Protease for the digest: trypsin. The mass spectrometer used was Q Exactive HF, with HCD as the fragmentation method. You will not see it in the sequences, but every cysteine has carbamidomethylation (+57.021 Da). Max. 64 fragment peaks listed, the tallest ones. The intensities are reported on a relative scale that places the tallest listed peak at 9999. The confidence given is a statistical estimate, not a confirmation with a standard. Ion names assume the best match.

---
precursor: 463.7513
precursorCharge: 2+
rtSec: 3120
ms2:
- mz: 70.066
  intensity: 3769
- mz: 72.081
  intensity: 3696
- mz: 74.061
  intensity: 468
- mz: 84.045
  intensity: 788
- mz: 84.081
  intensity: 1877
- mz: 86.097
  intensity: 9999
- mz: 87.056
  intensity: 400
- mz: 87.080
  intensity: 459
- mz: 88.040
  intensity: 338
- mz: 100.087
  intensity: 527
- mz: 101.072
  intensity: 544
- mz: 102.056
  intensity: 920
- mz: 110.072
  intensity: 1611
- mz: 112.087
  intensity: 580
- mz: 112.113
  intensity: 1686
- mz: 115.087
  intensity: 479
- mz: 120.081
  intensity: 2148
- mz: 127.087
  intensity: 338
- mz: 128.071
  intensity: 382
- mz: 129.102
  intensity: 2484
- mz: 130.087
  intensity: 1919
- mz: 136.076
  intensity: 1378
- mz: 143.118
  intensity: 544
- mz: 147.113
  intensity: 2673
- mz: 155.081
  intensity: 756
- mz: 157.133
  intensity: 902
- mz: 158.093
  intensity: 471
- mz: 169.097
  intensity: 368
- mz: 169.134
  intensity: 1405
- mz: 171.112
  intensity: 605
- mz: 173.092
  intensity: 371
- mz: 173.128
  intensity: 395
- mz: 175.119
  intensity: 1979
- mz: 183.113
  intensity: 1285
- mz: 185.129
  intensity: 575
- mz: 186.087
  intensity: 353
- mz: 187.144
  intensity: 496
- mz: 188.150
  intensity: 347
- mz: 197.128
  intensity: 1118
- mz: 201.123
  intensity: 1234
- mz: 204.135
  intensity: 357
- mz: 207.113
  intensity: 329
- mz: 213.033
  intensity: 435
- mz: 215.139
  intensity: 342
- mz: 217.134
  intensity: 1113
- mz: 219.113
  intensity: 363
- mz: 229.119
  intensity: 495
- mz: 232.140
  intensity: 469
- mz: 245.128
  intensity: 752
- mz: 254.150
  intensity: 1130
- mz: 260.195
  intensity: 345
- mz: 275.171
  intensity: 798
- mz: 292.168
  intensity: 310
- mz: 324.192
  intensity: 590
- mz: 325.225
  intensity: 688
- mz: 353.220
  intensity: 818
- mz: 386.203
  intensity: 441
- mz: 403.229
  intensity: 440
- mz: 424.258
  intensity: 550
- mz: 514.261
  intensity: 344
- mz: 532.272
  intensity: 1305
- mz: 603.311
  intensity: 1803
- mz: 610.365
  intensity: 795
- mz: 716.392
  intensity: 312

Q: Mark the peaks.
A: L/I immonium at 86.097 | V immonium at 72.081 | y1 at 147.113 | y1-18 at 129.102 | y1-17 at 130.087 | K-17 immonium at 84.081 | y6 at 603.311 | y5 at 532.272 | a2 at 183.113 | y2-17 at 201.123 | E immonium at 102.056 | int. LA-28 at 157.133 | y3 at 275.171 | a1 at 84.045 | b3 at 324.192 | int. LA at 185.129 | Q immonium at 101.072 | int. QG-28 at 158.093 | y4-17 at 386.203 | y4 at 403.229 | int. QG at 186.087 | y5-18 at 514.261 | y7 at 716.392

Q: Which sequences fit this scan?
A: [-17.0265]-QVLAEQGAK (99%)

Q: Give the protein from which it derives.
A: NADH dehydrogenase [ubiquinone] flavoprotein 1, mitochondrial (nuo-1, Q17880, Caenorhabditis elegans), residues 467 to 475.

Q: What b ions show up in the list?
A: b3.